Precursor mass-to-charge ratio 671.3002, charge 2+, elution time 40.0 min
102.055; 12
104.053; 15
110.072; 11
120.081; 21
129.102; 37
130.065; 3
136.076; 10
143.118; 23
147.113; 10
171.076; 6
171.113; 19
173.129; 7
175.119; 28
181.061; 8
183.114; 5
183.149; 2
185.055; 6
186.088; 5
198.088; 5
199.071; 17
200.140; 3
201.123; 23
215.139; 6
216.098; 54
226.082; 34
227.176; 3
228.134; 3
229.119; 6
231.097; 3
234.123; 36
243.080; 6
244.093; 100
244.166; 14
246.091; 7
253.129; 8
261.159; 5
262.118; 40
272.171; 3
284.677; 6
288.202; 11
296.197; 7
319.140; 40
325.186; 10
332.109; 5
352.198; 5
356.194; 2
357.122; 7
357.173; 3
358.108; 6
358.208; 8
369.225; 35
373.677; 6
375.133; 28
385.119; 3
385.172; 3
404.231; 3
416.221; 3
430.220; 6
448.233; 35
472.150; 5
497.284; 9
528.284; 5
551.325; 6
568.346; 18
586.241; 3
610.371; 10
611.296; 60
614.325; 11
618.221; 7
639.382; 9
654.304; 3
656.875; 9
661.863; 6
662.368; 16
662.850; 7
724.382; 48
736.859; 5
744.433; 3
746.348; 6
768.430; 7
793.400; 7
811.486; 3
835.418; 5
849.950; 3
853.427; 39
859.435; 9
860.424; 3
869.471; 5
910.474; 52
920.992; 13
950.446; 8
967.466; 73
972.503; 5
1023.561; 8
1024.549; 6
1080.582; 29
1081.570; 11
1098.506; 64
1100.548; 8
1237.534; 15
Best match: NEMNELYC[Carbamidomethyl]LR
ID confidence: 0.99
Theoretical neutral mass: 1340.5853 Da | Neutral mass: 1340.586 Da | Stretches of unproven order: N1-E2
Peak assignments:
Imm-E: 102.06
Imm-M: 104.05
Imm-Y: 136.08
y1: 175.12
a2: 216.10
b2-H2O: 226.08
b2: 244.09
MN internal: 246.09
y2: 288.20
b3-H2O: 357.12
b3-NH3: 358.11
b3: 375.13
y3-H2O: 430.22
y3: 448.23
b4-NH3: 472.15
y4: 611.30
b5: 618.22
y5: 724.38
y6-H2O: 835.42
y6: 853.43
y7-NH3: 950.45
y7: 967.47
y8: 1098.51

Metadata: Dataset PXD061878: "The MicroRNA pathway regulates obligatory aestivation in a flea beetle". Sample origin: Psylliodes chrysocephalus. The sample: material: whole body, adult females (pool of 4). The peptides result from digestion with trypsin. For these measurements the instrument was Q Exactive and fragmentation was done by HCD.